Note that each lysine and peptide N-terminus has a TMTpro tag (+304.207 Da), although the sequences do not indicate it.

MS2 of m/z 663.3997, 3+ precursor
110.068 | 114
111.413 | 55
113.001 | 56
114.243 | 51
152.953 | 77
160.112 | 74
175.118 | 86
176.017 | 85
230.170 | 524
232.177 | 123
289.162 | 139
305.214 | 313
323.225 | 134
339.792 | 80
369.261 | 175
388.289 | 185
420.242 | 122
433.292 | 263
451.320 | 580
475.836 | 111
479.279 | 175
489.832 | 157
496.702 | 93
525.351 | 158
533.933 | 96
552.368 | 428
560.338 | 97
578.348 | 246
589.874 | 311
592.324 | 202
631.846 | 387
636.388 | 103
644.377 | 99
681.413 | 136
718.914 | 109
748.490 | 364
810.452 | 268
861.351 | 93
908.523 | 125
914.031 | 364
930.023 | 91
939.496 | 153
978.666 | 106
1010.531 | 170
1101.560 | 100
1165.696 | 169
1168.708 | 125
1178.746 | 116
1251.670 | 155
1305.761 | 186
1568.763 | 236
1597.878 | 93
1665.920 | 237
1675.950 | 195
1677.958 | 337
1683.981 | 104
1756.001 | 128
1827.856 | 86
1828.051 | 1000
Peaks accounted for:
  451.320 y1 +K
  552.368 y2 +T
  681.413 y3 +E
  810.452 y4 +E
  939.496 y5 +E
  1010.531 y6 +A
  1251.670 y8 +QL
  369.261 b1^2+ +K
  433.292 b2^2+ +Q
  978.666 b3 +L
  489.832 b3^2+
  525.351 b4^2+ +A
  1178.746 b5 +E
  589.874 b5^2+
  718.914 b7^2+ +EE
  305.214 cleaved tag
Sequence: KQLAEEETK (prob. 99%)
Modifications: only the fixed ones
Monoisotopic mass: 1987.1771 Da
Precursor mass error: +0.1 ppm
Explained intensity: 32%
Taxon: Mus musculus
Measured neutral mass: 1987.177 Da

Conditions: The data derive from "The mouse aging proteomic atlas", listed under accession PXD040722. The sample derives from Mus musculus. The sample: strain: C57BL/6J; genotype: wild type; mixed in run: ages 6, 15, 24 and 30 months. The digest was prepared with trypsin. The measurements were made on Orbitrap Fusion Lumos.